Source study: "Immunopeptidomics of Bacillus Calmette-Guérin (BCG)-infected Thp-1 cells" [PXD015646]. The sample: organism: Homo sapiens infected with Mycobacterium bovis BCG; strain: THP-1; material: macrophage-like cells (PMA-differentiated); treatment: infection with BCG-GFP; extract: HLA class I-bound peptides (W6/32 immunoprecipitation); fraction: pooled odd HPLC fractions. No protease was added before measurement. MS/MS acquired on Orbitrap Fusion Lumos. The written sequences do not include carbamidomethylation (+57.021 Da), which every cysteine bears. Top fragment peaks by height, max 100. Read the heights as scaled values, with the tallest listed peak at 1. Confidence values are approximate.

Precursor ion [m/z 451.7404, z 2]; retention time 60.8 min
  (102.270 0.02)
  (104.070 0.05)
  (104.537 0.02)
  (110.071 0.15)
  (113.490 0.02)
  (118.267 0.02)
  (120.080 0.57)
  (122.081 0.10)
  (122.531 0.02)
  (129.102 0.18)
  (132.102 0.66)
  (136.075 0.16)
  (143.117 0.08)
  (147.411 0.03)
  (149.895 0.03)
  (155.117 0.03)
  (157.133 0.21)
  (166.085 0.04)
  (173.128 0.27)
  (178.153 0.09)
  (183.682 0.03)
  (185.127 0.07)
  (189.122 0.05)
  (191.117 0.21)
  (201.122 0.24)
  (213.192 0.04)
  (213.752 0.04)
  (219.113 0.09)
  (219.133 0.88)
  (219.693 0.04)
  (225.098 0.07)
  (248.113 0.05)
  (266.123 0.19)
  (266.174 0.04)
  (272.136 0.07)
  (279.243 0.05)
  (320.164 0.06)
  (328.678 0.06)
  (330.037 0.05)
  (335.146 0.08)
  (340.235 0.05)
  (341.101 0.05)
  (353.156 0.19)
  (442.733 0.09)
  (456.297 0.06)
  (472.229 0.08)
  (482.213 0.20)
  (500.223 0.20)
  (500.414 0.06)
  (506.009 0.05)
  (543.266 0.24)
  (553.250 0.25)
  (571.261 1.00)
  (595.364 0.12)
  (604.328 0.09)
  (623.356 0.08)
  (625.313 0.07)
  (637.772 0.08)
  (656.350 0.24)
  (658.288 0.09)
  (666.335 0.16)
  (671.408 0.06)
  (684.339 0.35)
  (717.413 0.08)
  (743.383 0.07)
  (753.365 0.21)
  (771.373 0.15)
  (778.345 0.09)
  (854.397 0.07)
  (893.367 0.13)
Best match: GAHSFALSL (high, 99%)
PTMs: none
Chemical formula: C41H63N11O12
Cleavages seen: 6 of 8
Residues whose order the peaks leave open: G1-H3
Assignments: 132.102 [y1]; 219.133 [y2]; 266.123 [b3]; 353.156 [b4]; 500.223 [b5]; 571.261 [b6]; 684.339 [b7]; 771.373 [b8]; 201.122 [y2-H2O]; 248.113 [b3-H2O]; 335.146 [b4-H2O]; 482.213 [b5-H2O]; 553.250 [b6-H2O]; 666.335 [b7-H2O]; 753.365 [b8-H2O]; 472.229 [a5]; 543.266 [a6]; 656.350 [a7]; 743.383 [a8]; 442.733 [p-H2O²⁺]; 157.133 [int AL-CO]; 185.127 [int AL]; 191.117 [int FA-CO]; 219.113 [int FA]; 225.098 [int HS]; 110.071 [Imm-H]; 120.080 [Imm-F]